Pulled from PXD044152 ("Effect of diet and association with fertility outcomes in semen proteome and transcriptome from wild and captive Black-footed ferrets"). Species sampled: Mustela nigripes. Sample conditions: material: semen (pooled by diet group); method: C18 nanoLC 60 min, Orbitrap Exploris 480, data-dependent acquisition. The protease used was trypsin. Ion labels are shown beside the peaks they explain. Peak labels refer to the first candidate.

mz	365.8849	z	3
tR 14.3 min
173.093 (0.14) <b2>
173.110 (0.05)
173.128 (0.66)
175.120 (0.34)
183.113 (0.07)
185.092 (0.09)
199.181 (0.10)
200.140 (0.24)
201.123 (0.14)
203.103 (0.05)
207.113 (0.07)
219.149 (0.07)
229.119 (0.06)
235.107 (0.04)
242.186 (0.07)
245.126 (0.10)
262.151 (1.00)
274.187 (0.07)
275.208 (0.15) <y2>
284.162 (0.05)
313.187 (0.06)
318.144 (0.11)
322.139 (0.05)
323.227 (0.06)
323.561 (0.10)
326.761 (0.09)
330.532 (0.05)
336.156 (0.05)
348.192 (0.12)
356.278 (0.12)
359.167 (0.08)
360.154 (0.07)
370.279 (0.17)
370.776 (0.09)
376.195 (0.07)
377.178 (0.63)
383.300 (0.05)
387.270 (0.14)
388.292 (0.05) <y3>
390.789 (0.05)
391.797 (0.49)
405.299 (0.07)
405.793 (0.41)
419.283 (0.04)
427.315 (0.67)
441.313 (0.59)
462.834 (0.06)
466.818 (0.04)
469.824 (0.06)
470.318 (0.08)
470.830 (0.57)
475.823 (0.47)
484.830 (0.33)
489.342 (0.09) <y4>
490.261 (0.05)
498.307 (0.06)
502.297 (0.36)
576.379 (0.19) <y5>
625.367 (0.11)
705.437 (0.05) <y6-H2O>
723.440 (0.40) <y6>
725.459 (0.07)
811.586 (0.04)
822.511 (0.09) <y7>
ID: ATTVFSTLKK
Confidence: probable
Chemical formula: C50H86N12O15
Explained intensity: 10%
Cleavages seen: 7 of 9
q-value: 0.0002
From protein: Sperm equatorial segment protein 1 (SPESP1, M3XMB1)
Location: 331-340
Measured neutral mass: 1094.633 Da
Residues whose order the peaks leave open: A1-T2